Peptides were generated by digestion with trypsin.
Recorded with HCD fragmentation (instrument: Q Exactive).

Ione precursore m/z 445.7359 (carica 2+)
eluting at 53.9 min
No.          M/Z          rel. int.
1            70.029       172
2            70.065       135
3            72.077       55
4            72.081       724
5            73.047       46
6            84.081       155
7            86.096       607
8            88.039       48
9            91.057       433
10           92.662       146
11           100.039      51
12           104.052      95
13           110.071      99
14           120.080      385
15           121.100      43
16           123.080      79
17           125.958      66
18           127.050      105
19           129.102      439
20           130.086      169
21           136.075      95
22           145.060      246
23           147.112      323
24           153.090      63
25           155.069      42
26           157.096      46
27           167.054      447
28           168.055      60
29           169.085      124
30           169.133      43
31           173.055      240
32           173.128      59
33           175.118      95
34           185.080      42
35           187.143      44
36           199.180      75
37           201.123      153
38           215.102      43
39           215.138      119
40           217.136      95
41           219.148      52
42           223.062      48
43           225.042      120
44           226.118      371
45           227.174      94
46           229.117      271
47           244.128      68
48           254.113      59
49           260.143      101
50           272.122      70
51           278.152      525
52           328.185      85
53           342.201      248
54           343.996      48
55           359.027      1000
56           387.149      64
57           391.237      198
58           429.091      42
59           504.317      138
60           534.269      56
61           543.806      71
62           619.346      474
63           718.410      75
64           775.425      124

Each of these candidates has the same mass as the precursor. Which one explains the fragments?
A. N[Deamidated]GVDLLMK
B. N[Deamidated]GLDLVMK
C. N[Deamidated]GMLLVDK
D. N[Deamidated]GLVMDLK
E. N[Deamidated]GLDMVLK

The peptide is N[Deamidated]GVDLLMK (A).

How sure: almost certain
What each peak is: {"147.112": "y1", "278.152": "y2", "391.237": "y3", "504.317": "y4", "619.346": "y5", "718.410": "y6", "775.425": "y7", "173.055": "b2", "272.122": "b3", "387.149": "b4", "129.102": "y1-H2O", "130.086": "y1-NH3", "260.143": "y2-H2O", "254.113": "b3-H2O", "88.039": "a1", "145.060": "a2", "244.128": "a3", "328.185": "internal VDL", "342.201": "internal DLL", "72.081": "imm(V)", "84.081": "imm(K-NH3)", "86.096": "imm(L/I)", "104.052": "imm(M)"}